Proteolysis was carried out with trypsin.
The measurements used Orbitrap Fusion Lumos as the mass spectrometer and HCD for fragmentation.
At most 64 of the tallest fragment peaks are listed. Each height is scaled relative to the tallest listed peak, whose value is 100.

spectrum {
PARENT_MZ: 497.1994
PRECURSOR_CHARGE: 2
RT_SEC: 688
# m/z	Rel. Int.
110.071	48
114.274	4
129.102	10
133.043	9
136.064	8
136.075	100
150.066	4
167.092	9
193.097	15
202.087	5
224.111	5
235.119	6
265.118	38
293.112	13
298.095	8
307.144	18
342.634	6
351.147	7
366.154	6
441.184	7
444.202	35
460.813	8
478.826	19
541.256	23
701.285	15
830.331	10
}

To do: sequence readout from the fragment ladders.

The precursor has m/z 497.1994 and charge 2+, which gives a neutral mass of 992.384 Da.

y ladder from the C-terminus, baseline water + proton = 19.018:
y2 307.144: +288.126 = a gap, perhaps C(+57.02) + K
y3 444.202: +137.058 = H
y4 541.256: +97.054 = P
y5 701.285: +160.029 = C(+57.02)
y6 830.331: +129.046 = E
Going from the last y ion to the whole peptide (MH+): 163.06 = Y

Combined: YEC(cam)PH{288.126}. These steps give only the mass of each gap.

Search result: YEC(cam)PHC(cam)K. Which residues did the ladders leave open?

288.126 = C(cam)K (calculated 288.126)
Peptide mass: 992.384 Da (calculated).

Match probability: 99%
Fragment ions: 307.144 [y2 +C(cam)K]; 444.202 [y3 +H]; 541.256 [y4 +P]; 701.285 [y5 +C(cam)]; 351.147 [y5²⁺]; 830.331 [y6 +E]; 293.112 [b2 +YE]; 129.102 [y1-H2O]; 342.634 [y5-NH3²⁺]; 265.118 [a2]; 235.119 [internal-PH]; 298.095 [internal-HC(cam)]; 110.071 [H immonium]; 133.043 [C(cam) immonium]; 136.075 [Y immonium]